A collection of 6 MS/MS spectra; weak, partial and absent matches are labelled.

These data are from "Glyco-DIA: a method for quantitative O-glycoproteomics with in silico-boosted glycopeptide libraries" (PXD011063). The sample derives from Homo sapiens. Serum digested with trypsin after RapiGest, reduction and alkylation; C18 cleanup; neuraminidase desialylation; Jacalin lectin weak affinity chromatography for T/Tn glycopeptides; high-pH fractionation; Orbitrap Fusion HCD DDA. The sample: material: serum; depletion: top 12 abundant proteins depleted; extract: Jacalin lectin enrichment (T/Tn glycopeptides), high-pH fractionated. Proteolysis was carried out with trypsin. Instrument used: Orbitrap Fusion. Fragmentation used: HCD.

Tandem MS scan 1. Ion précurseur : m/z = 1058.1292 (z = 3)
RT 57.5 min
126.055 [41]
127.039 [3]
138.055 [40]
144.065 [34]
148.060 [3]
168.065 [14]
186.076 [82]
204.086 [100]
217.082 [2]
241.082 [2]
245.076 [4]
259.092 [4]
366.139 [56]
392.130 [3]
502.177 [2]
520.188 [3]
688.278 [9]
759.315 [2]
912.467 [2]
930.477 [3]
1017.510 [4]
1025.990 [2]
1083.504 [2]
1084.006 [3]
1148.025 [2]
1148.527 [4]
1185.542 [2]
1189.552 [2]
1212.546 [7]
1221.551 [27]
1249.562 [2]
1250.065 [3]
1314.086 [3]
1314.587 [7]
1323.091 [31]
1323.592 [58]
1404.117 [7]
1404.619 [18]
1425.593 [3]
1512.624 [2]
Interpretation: unknown

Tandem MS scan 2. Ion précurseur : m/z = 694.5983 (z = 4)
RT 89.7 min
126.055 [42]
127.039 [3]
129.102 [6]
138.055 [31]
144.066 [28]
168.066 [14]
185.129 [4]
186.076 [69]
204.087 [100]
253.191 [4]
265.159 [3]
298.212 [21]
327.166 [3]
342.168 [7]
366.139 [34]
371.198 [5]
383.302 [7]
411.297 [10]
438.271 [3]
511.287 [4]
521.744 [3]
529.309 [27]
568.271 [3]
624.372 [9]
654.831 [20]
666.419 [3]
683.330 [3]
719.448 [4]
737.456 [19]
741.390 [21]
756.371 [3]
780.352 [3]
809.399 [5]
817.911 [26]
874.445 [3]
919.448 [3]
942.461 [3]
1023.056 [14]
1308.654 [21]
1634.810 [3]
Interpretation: LAILPASAPPATSNPDPAVSR plus O-linked sugar of composition HexNAc2Hex2 (+730.264 Da), site not determined, probability 0.90
Fragment assignments:
126.055 [42] [none]
127.039 [3] [none]
129.102 [6] [none]
138.055 [31] [HexNAc fragment]
144.066 [28] [HexNAc fragment]
168.066 [14] [HexNAc-2H2O]
185.129 [4] [b2]
186.076 [69] [HexNAc-H2O]
204.087 [100] [HexNAc]
253.191 [4] [none]
265.159 [3] [y5++]
298.212 [21] [b3]
327.166 [3] [internal-PASA]
342.168 [7] [none]
366.139 [34] [HexHexNAc]
371.198 [5] [y7++]
383.302 [7] [a4]
411.297 [10] [b4]
438.271 [3] [none]
511.287 [4] [none]
521.744 [3] [none]
529.309 [27] [y5]
568.271 [3] [internal-PPATSN]
624.372 [9] [none]
654.831 [20] [y13++]
666.419 [3] [b7]
683.330 [3] [none]
719.448 [4] [b8-H2O]
737.456 [19] [b8]
741.390 [21] [y7]
756.371 [3] [none]
780.352 [3] [none]
809.399 [5] [y17-NH3++]
817.911 [26] [y17++]
874.445 [3] [y18++]
919.448 [3] [none]
942.461 [3] [y9]
1023.056 [14] [Y0++]
1308.654 [21] [y13]
1634.810 [3] [y17]

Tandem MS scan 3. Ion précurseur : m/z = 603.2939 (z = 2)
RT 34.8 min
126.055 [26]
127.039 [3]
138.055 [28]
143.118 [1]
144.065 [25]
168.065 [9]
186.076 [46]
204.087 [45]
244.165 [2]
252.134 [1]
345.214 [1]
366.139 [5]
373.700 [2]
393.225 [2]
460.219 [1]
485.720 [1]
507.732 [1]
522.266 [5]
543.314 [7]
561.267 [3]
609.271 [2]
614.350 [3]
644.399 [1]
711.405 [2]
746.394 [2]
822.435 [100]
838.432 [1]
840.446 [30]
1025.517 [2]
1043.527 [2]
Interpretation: EPAPTTPK plus O-linked sugar of composition HexNAc1Hex1 (+365.132 Da), site not determined, probability 0.90
Fragment assignments:
126.055 [26] [none]
127.039 [3] [none]
138.055 [28] [HexNAc fragment]
143.118 [1] [none]
144.065 [25] [HexNAc fragment]
168.065 [9] [HexNAc-2H2O]
186.076 [46] [HexNAc-H2O]
204.087 [45] [HexNAc]
244.165 [2] [y2]
252.134 [1] [none]
345.214 [1] [y3]
366.139 [5] [HexHexNAc]
373.700 [2] [none]
393.225 [2] [none]
460.219 [1] [none]
485.720 [1] [none]
507.732 [1] [none]
522.266 [5] [Y1++]
543.314 [7] [y5]
561.267 [3] [none]
609.271 [2] [none]
614.350 [3] [y6]
644.399 [1] [none]
711.405 [2] [y7]
746.394 [2] [none]
822.435 [100] [none]
838.432 [1] [none]
840.446 [30] [Y0]
1025.517 [2] [none]
1043.527 [2] [Y1]

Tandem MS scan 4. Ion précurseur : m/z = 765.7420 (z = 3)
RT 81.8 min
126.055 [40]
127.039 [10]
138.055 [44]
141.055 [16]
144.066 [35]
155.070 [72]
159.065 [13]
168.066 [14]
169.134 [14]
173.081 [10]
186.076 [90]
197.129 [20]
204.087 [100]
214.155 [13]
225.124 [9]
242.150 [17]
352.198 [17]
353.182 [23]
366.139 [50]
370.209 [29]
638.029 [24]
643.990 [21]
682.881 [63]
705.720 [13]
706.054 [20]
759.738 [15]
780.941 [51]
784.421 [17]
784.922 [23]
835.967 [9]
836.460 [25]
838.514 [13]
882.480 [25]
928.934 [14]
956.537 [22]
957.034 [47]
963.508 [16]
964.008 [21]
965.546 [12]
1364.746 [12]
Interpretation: no confident match

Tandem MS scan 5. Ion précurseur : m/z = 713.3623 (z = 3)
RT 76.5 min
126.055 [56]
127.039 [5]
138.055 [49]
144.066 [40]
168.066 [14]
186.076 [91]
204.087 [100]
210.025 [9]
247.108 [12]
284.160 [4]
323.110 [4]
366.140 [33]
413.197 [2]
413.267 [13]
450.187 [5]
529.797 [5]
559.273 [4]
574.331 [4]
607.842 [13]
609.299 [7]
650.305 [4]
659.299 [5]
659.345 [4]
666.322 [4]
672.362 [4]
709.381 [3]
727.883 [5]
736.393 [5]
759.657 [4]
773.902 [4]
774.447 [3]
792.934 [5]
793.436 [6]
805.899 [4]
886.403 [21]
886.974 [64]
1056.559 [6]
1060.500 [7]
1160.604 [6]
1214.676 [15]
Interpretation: TSIQEPTEISLSSKPR + O-linked sugar of composition HexNAc1Hex1 (+365.132 Da) (site open), probability 0.90
Fragment assignments:
126.055 [56] [none]
127.039 [5] [none]
138.055 [49] [HexNAc fragment]
144.066 [40] [HexNAc fragment]
168.066 [14] [HexNAc-2H2O]
186.076 [91] [HexNAc-H2O]
204.087 [100] [HexNAc]
210.025 [9] [none]
247.108 [12] [none]
284.160 [4] [b3-H2O]
323.110 [4] [none]
366.140 [33] [HexHexNAc]
413.197 [2] [none]
413.267 [13] [none]
450.187 [5] [none]
529.797 [5] [none]
559.273 [4] [b5]
574.331 [4] [y5]
607.842 [13] [y11++]
609.299 [7] [none]
650.305 [4] [none]
659.299 [5] [none]
659.345 [4] [Y1+++]
666.322 [4] [none]
672.362 [4] [y12++]
709.381 [3] [none]
727.883 [5] [y13-NH3++]
736.393 [5] [y13++]
759.657 [4] [none]
773.902 [4] [none]
774.447 [3] [y7]
792.934 [5] [y14++]
793.436 [6] [y14++ isotope]
805.899 [4] [none]
886.403 [21] [none]
886.974 [64] [Y0++]
1056.559 [6] [none]
1060.500 [7] [none]
1160.604 [6] [none]
1214.676 [15] [y11]

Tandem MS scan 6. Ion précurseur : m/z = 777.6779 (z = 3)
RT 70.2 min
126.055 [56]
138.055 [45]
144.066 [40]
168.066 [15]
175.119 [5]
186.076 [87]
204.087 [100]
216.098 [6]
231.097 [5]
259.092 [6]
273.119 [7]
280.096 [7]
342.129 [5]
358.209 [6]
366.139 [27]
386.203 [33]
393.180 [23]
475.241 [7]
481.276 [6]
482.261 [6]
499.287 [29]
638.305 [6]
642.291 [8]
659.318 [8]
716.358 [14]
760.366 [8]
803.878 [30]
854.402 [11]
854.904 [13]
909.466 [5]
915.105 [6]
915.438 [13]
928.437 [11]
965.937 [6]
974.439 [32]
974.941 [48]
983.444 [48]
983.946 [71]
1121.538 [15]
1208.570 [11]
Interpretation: EETPATESPDTGLYYHR and O-linked sugar of composition HexNAc1Hex1 (+365.132 Da), position not fixed by the fragments, probability 0.90
Fragment assignments:
126.055 [56] [none]
138.055 [45] [HexNAc fragment]
144.066 [40] [HexNAc fragment]
168.066 [15] [HexNAc-2H2O]
175.119 [5] [y1]
186.076 [87] [HexNAc-H2O]
204.087 [100] [HexNAc]
216.098 [6] [none]
231.097 [5] [a2]
259.092 [6] [b2]
273.119 [7] [none]
280.096 [7] [none]
342.129 [5] [b3-H2O]
358.209 [6] [none]
366.139 [27] [HexHexNAc]
386.203 [33] [none]
393.180 [23] [none]
475.241 [7] [y3]
481.276 [6] [none]
482.261 [6] [none]
499.287 [29] [none]
638.305 [6] [y4]
642.291 [8] [none]
659.318 [8] [none]
716.358 [14] [none]
760.366 [8] [none]
803.878 [30] [y14++]
854.402 [11] [y15++]
854.904 [13] [y15++ isotope]
909.466 [5] [y7]
915.105 [6] [none]
915.438 [13] [none]
928.437 [11] [none]
965.937 [6] [none]
974.439 [32] [none]
974.941 [48] [none]
983.444 [48] [Y0++]
983.946 [71] [Y0++ isotope]
1121.538 [15] [y9]
1208.570 [11] [y10]